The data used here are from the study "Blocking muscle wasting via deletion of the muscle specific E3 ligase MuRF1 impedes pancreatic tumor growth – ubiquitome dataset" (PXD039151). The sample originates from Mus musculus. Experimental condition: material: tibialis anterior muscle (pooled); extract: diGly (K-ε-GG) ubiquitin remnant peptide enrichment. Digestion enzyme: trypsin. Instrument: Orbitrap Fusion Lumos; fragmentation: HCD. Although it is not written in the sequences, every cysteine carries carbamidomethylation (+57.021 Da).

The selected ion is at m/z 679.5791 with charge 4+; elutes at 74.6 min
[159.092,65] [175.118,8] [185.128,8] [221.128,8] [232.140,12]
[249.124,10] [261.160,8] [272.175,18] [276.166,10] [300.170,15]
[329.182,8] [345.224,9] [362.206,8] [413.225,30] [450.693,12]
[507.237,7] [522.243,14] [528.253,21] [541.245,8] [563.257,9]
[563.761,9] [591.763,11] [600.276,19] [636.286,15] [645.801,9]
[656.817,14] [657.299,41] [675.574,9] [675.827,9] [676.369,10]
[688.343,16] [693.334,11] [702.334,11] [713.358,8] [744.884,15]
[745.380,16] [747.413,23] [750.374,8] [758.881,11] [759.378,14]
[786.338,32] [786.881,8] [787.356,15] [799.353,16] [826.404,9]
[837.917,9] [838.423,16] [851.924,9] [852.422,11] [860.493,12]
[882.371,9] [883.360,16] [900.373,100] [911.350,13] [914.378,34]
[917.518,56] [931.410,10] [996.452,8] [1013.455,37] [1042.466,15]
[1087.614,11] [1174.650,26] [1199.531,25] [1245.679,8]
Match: [Formyl]-GIWHNYDKTFLIWINEEDHTR - good
Mods: formylation on the N-terminus
Chemical formula: C125H175N33O36
Calculated mass: 2714.2877 Da
Error: -0.2 ppm
Share of listed intensity explained: 69%
Cleavages seen: 17 of 20
Species: Mus musculus
Observed mass: 2714.287 Da
Stretches of unproven order: G1-H4
Fragment ions:
| m/z | ion |
|---|---|
| 159.092 | imm. W |
| 175.118 | y1 |
| 221.128 | TF-28 internal |
| 249.124 | TF internal |
| 261.160 | FL internal |
| 272.175 | IW-28 internal |
| 276.166 | y2 |
| 300.170 | IW internal |
| 362.206 | TFL internal |
| 413.225 | y3 |
| 450.693 | y7^2+ |
| 507.237 | y8^2+ |
| 522.243 | b4 |
| 528.253 | y4 |
| 563.257 | b9-18^2+ |
| 563.761 | b9-17^2+ |
| 591.763 | y9-17^2+ |
| 600.276 | y9^2+ |
| 636.286 | b5 |
| 645.801 | b10^2+ |
| 656.817 | y10^2+ |
| 657.299 | y5 |
| 693.334 | b11-18^2+ |
| 702.334 | b11^2+ |
| 713.358 | y11^2+ |
| 750.374 | b12-17^2+ |
| 758.881 | b12^2+ |
| 759.378 | b12^2+ 13C |
| 786.338 | y6 |
| 786.881 | y12^2+ |
| 799.353 | b6 |
| 851.924 | b13^2+ |
| 852.422 | b13^2+ 13C |
| 882.371 | y7-18 |
| 883.360 | y7-17 |
| 900.373 | y7 |
| 914.378 | b7 |
| 996.452 | y8-17 |
| 1013.455 | y8 |
| 1042.466 | b8 |
| 1199.531 | y9 |